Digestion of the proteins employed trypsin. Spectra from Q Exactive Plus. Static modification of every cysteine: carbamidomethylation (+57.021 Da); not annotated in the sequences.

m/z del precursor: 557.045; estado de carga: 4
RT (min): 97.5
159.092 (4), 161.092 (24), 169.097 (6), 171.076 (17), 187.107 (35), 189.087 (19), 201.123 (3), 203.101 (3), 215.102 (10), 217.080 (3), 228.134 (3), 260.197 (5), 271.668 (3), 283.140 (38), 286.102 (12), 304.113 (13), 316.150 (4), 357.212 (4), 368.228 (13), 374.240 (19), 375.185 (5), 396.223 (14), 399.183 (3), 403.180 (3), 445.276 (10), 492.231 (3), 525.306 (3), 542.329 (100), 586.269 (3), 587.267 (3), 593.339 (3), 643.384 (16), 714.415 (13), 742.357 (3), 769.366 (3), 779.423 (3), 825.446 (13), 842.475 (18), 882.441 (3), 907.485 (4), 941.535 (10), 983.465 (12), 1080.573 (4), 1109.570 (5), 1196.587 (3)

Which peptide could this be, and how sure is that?
STDVTTWKDHLVQATPANLK - firm, 99%

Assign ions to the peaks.
260.197 [y2] | 374.240 [y3] | 445.276 [y4] | 542.329 [y5] | 271.668 [y5++] | 643.384 [y6] | 714.415 [y7] | 842.475 [y8] | 941.535 [y9] | 189.087 [b2] | 304.113 [b3] | 403.180 [b4] | 586.269 [b10++] | 357.212 [y3-NH3] | 525.306 [y5-NH3] | 825.446 [y8-NH3] | 171.076 [b2-H2O] | 286.102 [b3-H2O] | 587.267 [b6-H2O] | 882.441 [b16-NH3++] | 161.092 [a2] | 375.185 [a4] | 169.097 [internal PA] | 187.107 [internal DV-CO] | 201.123 [internal VT] | 203.101 [internal TT] | 215.102 [internal DV] | 217.080 [internal TD] | 228.134 [internal VQ] | 283.140 [internal PAN] | 316.150 [internal TDV] | 396.223 [internal PANL] | 159.092 [imm. W]

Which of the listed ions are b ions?
b2, b3, b4 and b10.

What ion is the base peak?
m/z 542.329: y5, the last 5 residues (PANLK), charge 1+.